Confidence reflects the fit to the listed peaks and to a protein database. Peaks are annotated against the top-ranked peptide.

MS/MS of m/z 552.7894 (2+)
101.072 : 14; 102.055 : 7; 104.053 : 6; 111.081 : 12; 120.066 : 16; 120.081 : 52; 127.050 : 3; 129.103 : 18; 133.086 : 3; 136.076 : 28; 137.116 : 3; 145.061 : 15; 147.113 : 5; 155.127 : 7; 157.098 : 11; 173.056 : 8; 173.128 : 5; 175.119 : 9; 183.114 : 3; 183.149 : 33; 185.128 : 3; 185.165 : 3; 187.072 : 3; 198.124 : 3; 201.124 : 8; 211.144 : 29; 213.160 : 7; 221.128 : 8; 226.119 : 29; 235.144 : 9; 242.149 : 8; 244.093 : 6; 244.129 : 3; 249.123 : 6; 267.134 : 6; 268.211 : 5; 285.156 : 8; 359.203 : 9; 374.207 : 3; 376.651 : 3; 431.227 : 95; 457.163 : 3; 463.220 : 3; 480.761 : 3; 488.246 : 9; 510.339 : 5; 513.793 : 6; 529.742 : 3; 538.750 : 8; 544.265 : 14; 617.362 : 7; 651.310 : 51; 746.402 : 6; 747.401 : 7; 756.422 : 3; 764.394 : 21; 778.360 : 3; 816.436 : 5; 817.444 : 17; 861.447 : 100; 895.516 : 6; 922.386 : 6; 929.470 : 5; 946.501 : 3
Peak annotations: {"y1 +R": 175.119, "y3 +SP": 359.203, "y4 +E": 488.246, "y5 +Y": 651.310, "y6 +L": 764.394, "y7 +P": 861.447, "y7 2+": 431.227, "y8 2+ +V": 480.761, "b1 +(carb)-T": 145.061, "b2 +V": 244.129, "b2-H2O": 226.119, "internal PL-CO": 183.149, "internal PL": 211.144, "internal PLY": 374.207, "immonium E": 102.055, "immonium Y": 136.076}
Interpretation: (carb)-TVPLYESPR 99%
Modifications: carbamylation on the N-terminus
Formula: C49H77N13O16
Theoretical neutral mass: 1103.5611 Da
Mass error: +2.8 ppm
Share of listed intensity explained: 55%
Bonds covered: 7 of 8
Neutral mass: 1103.564 Da

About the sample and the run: The sample comes from Homo sapiens. Conditions of this sample: material: cells; strain: 143B.TK- and its rho0 derivative (mixed); method: SILAC labelling, Q Exactive; silac mix: rho0 cells versus parental 143B.TK- cells. Enzyme: trypsin. Ions fragmented via HCD.